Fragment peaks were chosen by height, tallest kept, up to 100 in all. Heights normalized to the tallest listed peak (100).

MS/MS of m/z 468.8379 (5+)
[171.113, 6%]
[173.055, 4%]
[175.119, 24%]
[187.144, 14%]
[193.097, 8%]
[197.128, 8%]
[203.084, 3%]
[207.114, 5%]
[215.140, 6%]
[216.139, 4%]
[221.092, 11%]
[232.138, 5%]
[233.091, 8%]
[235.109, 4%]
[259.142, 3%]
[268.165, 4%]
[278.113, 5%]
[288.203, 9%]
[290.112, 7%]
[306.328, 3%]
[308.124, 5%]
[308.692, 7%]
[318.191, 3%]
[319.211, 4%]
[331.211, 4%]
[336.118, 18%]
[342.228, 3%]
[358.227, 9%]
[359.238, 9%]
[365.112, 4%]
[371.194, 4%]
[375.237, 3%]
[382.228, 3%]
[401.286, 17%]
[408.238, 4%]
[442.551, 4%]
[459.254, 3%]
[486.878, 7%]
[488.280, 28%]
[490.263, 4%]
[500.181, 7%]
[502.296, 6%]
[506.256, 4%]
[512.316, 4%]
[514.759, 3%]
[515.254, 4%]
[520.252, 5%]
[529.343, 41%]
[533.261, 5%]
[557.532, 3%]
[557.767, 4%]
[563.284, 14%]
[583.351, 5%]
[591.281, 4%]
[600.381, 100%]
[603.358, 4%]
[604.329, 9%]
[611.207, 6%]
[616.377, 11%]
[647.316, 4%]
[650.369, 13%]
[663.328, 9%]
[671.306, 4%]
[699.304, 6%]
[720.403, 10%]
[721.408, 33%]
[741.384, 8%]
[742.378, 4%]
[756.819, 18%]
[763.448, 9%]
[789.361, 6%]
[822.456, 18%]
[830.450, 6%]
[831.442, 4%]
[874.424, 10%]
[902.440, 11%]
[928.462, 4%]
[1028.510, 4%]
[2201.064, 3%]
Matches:
1) LGLMRDDTIHENDDVKEAIR (confidence 0.90)
Modifications: none | Calculated mass: 2339.1540 Da | Precursor error: -0.4 ppm | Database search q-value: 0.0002 | Order taken from the database: L1-G2, L3-T8, H10-D14
Annotated peaks: 175.119 y1 | 288.203 y2 | 359.238 y3 | 488.280 y4 | 616.377 y5 | 308.692 y5++ | 358.227 y6++ | 663.328 y11++ | 442.551 y11+++ | 171.113 b2 | 902.440 b8
Probable second peptide in the scan: DGYAQILR (2+), giving 173.055 b2 | 336.118 b3 | 401.286 y3 | 529.343 y4 | 600.381 y5 | 763.448 y6

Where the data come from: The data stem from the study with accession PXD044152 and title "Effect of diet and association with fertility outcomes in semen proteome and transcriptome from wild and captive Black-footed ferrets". Source organism: Mustela nigripes. The peptides come from proteins digested with trypsin.